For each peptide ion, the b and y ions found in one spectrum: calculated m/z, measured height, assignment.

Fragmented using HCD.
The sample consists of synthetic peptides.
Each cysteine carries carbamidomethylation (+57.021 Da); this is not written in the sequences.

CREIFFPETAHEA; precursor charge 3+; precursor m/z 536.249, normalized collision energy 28
219.10|1 (y2)
280.14|1 (b4++)
317.14|1 (b2)
353.67|3 (b5++)
356.16|15 (y3)
377.67|73 (y7++)
427.19|5 (y4)
446.18|5 (b3)
451.21|6 (y8++)
475.73|1 (b7++)
528.24|15 (y5)
540.25|1 (b8++)
559.27|28 (b4)
657.28|14 (y6)
706.33|100 (b5)
754.34|69 (y7)
853.40|47 (b6)
901.41|5 (y8)
1079.50|1 (b8)

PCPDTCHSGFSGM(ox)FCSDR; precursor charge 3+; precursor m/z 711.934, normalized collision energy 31
175.12|28 (y1)
258.09|100 (b2)
377.18|4 (y3)
434.66|4 (b7++)
470.17|4 (b4)
478.17|3 (b8++)
537.21|14 (y4)
652.25|3 (b12++)
684.28|15 (y5)
702.28|5 (y12++)
731.25|5 (b6)
832.82|20 (y14++)
888.33|4 (y7)
890.33|4 (y15++)
938.86|94 (y16++)
975.37|18 (y8)
1018.87|12 (y17++)
1179.46|14 (y10)
1266.49|18 (y11)

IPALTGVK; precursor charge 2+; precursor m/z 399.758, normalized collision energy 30
147.11|7 (y1)
211.14|19 (b2)
246.18|1 (y2)
282.18|4 (b3)
303.20|3 (y3)
343.22|100 (y7++)
404.25|6 (y4)
517.33|11 (y5)
553.33|1 (b6)
588.37|23 (y6)
685.42|37 (y7)

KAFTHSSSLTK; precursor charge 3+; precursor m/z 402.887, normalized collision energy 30
147.11|71 (y1)
248.16|44 (y2)
380.20|54 (y7++)
423.71|22 (b8++)
430.73|31 (y8++)
504.26|42 (y9++)
530.77|38 (b10++)
535.31|30 (y5)
539.78|76 (y10++)
622.34|100 (y6)
860.45|27 (y8)

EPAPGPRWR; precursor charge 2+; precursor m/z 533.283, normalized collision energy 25
175.12|3 (y1)
227.10|4 (b2)
298.14|1 (b3)
361.20|1 (y2)
384.72|6 (y6++)
420.24|5 (y7++)
468.76|100 (y8++)
614.35|1 (y4)
671.37|1 (y5)
705.37|1 (b7)
768.43|2 (y6)
839.46|1 (y7)
891.45|1 (b8)

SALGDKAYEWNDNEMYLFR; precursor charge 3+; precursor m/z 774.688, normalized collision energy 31
159.08|44 (b2)
175.12|36 (y1)
272.16|16 (b3)
322.19|34 (y2)
435.27|57 (y3)
572.30|4 (b6)
598.33|95 (y4)
643.34|23 (b7)
675.80|5 (b12++)
729.38|100 (y5)
797.34|14 (b14++)
806.40|26 (b8)
858.42|42 (y6)
935.45|53 (b9)
972.46|47 (y7)
1025.95|11 (y16++)
1082.49|6 (y17++)
1087.49|42 (y8)
1121.53|11 (b10)
1201.53|32 (y9)
1387.61|6 (y10)

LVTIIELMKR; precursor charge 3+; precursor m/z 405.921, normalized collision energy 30
175.12|14 (y1)
213.16|21 (b2)
274.17|3 (y4++)
303.21|6 (y2)
314.21|3 (b3)
338.69|4 (y5++)
395.24|32 (y6++)
434.25|14 (y3)
451.78|11 (y7++)
502.30|28 (y8++)
547.34|31 (y4)
551.84|5 (y9++)
676.38|61 (y5)
789.47|100 (y6)
902.55|8 (y7)
1003.60|3 (y8)